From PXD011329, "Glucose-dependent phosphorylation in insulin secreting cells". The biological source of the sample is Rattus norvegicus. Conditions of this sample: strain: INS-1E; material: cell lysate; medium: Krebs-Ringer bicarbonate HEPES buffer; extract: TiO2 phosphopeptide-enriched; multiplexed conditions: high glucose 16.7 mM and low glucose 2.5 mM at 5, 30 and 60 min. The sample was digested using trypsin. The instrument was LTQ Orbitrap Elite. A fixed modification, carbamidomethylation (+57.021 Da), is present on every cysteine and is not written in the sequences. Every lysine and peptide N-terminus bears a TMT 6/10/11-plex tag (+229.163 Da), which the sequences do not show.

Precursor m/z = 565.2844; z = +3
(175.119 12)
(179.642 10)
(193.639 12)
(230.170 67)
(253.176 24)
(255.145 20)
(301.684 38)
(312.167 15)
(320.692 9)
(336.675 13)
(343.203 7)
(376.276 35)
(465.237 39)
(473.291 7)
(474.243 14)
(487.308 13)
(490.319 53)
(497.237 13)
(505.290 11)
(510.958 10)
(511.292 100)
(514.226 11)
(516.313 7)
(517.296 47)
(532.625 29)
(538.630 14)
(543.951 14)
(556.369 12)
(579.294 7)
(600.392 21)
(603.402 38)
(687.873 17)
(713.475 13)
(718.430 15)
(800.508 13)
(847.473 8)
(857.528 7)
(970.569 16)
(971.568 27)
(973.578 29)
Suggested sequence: RFS(+79.97)M(+15.99)EDLNK (99%)
Mods: phosphorylation on S3 and oxidation on M4 | Monoisotopic mass: 1692.8312 Da | Intensity explained: 39% | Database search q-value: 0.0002 | From protein: Cyclin-dependent kinase 18 (Cdk18, O35832) | Species: Rattus norvegicus | Measured neutral mass: 1692.831 Da | Residues whose order the peaks leave open: F2-M4
Annotation: b1++ (193.639), tag ion (230.170), b3-H3PO4++ (301.684), y1+ (376.276), y2-NH3+ (473.291), y2+ (490.319), b6-H3PO4++ (497.237), b2-NH3+ (516.313), parent-H3PO4+++ (532.625), parent-CH4SO+++ (543.951), y3+ (603.402), y4+ (718.430), y5+ (847.473)